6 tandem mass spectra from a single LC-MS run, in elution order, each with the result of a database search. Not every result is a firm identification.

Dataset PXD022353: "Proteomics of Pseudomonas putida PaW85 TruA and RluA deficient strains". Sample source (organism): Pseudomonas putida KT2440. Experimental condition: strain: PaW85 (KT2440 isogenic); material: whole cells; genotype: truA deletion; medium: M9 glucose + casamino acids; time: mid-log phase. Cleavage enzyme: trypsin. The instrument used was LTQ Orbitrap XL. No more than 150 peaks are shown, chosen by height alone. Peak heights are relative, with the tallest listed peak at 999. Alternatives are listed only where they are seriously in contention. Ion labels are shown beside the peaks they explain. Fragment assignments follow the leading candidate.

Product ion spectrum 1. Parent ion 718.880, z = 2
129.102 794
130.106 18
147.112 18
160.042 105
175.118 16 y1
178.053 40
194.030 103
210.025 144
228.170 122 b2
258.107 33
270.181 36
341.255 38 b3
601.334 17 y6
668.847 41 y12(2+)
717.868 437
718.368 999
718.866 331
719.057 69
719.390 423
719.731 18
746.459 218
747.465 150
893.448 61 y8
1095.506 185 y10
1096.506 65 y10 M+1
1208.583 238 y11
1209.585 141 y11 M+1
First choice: VKLSDYEGLQAGR picked at isotope +1 (0.99)

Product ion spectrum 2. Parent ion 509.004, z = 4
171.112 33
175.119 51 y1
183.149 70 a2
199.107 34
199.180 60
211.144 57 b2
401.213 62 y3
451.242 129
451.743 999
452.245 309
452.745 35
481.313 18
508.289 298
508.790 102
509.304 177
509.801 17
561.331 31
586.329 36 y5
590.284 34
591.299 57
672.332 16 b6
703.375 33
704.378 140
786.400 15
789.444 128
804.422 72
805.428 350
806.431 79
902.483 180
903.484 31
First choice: IPGFEQPWEQAYGKPER picked at isotope +1 (0.90)

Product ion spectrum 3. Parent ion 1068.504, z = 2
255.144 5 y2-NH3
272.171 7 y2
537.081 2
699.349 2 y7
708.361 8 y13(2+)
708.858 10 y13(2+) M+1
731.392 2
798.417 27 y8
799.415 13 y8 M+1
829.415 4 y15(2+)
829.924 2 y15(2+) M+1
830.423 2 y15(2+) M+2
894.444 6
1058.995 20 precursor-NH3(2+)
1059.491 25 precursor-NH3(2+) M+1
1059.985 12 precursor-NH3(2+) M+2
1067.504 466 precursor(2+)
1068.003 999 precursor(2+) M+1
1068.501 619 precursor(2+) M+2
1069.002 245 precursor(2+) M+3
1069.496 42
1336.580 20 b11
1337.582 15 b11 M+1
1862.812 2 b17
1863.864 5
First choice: SMEEIEQFRADVANGANPR picked at isotope +2 (0.90)

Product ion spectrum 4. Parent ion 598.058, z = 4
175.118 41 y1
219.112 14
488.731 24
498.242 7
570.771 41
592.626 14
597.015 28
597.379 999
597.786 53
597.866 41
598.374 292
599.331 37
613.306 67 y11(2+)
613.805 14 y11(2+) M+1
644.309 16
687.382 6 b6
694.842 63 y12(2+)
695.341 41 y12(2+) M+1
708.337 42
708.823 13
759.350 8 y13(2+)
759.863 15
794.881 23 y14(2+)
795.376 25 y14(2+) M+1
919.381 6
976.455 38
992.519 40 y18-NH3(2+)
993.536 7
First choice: KQMVSLLAEYGANRDFSFVGR picked at isotope +1 (0.90)

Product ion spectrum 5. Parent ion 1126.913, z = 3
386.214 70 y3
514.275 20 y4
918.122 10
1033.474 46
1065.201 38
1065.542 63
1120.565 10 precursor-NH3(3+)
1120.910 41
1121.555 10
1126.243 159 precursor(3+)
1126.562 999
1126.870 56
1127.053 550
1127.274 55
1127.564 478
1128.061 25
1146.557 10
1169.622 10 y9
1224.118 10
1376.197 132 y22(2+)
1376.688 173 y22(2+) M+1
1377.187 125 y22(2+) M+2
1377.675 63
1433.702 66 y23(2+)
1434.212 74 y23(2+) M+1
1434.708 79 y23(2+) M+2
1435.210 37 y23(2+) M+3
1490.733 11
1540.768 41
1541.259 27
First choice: AIINVDPAHYAIYSQKEFFWNNIKQPNR picked at isotope +2 (0.55) or AIIN[Deamidated]VDPAHYAIYSQKEFFWNNIKQPNR picked at isotope +1 (0.05)
The 1 Da shift has two readings: isotope or deamidation.

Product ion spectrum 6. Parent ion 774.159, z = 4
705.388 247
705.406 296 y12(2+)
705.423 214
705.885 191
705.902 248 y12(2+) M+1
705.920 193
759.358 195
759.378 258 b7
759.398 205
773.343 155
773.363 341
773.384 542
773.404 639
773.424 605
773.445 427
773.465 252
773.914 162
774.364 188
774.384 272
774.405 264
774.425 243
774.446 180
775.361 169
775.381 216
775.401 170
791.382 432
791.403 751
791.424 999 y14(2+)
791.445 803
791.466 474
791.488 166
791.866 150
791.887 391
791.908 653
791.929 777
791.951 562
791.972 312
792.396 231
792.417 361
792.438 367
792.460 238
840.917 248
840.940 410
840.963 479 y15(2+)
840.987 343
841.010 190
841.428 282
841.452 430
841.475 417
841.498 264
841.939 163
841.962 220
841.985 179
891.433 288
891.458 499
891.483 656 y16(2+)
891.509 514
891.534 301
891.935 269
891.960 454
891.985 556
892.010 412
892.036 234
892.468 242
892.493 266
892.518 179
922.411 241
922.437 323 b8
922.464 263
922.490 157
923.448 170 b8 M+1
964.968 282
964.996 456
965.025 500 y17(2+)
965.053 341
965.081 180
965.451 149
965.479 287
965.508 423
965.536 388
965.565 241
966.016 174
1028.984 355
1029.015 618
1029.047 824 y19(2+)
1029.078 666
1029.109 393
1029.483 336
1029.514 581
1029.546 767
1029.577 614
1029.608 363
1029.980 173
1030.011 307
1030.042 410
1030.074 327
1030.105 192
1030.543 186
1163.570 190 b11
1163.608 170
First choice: KLNMGSQYLGAFTVGDQLLWGAAEPLRR picked at isotope +2 (0.65) or KLNMGSQYIGAFTVGDQLLWGAAEPLRR picked at isotope +2 (0.25)
The sequence fits with Ile and with Leu.